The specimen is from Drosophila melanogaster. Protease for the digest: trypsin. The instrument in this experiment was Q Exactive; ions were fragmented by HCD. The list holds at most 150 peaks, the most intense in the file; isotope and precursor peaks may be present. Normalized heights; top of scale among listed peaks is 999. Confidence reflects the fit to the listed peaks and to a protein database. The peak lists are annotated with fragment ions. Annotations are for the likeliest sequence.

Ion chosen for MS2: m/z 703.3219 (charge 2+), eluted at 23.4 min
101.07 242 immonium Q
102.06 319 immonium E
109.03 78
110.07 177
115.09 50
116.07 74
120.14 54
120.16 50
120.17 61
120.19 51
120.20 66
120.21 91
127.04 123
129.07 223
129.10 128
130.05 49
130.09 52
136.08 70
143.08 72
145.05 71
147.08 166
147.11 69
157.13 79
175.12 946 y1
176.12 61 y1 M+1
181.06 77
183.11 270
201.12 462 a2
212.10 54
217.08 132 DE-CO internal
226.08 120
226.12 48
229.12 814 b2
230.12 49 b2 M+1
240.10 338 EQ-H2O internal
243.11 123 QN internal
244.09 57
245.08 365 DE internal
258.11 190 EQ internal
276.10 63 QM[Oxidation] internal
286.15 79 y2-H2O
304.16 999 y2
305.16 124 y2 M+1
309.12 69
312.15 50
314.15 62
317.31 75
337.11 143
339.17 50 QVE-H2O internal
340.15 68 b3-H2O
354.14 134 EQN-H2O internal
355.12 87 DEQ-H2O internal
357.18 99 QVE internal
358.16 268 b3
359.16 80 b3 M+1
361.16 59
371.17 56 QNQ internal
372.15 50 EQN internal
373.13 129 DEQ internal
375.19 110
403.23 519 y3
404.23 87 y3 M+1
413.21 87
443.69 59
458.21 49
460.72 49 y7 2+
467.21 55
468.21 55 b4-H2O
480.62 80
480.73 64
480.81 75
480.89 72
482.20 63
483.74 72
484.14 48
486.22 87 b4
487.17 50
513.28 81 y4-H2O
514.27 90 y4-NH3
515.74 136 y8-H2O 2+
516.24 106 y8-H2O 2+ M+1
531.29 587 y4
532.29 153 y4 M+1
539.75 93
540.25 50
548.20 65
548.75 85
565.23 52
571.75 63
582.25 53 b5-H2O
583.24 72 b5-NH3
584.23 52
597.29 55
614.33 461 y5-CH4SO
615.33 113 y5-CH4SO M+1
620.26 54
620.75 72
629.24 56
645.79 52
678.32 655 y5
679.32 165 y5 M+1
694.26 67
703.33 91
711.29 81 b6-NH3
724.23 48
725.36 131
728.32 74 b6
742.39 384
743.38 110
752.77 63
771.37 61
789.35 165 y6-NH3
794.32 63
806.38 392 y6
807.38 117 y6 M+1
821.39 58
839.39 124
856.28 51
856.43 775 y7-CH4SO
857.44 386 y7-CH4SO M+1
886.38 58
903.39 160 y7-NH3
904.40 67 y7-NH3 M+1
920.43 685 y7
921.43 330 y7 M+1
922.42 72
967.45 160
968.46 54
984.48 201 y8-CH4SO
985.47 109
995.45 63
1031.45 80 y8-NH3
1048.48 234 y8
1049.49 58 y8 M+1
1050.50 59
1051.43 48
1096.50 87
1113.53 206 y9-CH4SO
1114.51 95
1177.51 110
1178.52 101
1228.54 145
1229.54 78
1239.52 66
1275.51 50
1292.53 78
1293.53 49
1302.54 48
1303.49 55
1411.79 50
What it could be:
- LDEQNQM[Oxidation]QVER (99%)
Chemical formula: C55H92N18O23S
Mass error: -0.8 ppm
Source protein: Arginine and glutamate-rich protein 1 (Arglu1, Q9VL63)
Position in protein: 114-124
Observed mass: 1404.629 Da
Residues whose order the peaks leave open: L1-D2